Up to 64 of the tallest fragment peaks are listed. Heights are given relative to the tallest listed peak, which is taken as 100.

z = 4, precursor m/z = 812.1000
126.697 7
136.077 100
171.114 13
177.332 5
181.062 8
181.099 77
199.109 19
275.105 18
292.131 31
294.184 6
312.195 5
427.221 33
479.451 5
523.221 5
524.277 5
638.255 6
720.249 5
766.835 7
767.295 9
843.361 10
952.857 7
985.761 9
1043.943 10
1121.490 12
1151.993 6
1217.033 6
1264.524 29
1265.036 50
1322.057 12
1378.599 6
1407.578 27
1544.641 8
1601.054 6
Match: YQPTLDPESEFAWHHPDAQTQEDTC[Carbamidomethyl]DK
Match confidence: fairly confident, 90%
PTMs: carbamidomethylation on C25
Chemical formula: C140H197N37O51S
Monoisotopic mass: 3244.3680 Da
Precursor error: +0.9 ppm
Source protein: glycogenin glucosyltransferase (LOC113496976, A0A7E5VV25)
Location: 284-310
Neutral mass: 3244.371 Da
Assigned peaks:
523.221	y4
638.255	y5
767.295	y6
1407.578	y12
1544.641	y13
1264.524	y21^2
843.361	y21^3
1322.057	y22^2
292.131	b2
275.105	b2-17
171.114	internal-PT-28
181.099	internal-PT-18
199.109	internal-PT
294.184	internal-PTL-18
312.195	internal-PTL
427.221	internal-PTLD
524.277	internal-PTLDP
136.077	Imm-Y

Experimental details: The sample derives from Trichoplusia ni. Conditions of this sample: strain: High Five cells; material: purified recombinant human UBR4/KCMF1/CALM1 complex with copurified insect proteins; extract: HisTrap affinity and size-exclusion purification. Cleaved with trypsin. Instrument: Orbitrap Exploris 480, HCD.